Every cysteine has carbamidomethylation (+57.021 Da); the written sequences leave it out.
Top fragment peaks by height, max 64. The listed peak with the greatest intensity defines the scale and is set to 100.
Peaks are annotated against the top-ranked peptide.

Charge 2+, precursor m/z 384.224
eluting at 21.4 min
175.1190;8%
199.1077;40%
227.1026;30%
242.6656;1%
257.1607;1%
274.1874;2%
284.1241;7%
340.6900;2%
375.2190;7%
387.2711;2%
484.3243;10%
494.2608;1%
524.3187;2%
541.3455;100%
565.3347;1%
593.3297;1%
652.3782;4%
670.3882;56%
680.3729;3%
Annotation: 175.1190 [y_1], 199.1077 [a_2], 227.1026 [b_2], 242.6656 [y_4++], 257.1607 [y_2-NH3], 274.1874 [y_2], 284.1241 [b_3], 375.2190 [prec-H2O++], 387.2711 [y_3], 484.3243 [y_4], 494.2608 [b_5], 524.3187 [y_5-NH3], 541.3455 [y_5], 565.3347 [a_6], 593.3297 [b_6], 652.3782 [y_6-H2O], 670.3882 [y_6]
Rank 1: PEGPLVR 99%
Modifications: none; Molecular formula: C34H58N10O10; Monoisotopic mass: 766.4337 Da; Matched intensity: 98%; Precursor neutral mass: 766.433 Da; Order not fixed by the main ion series: none

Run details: Conditions of this sample: run type: standard. MS/MS fragmentation: HCD. Origin: chemical peptide synthesis.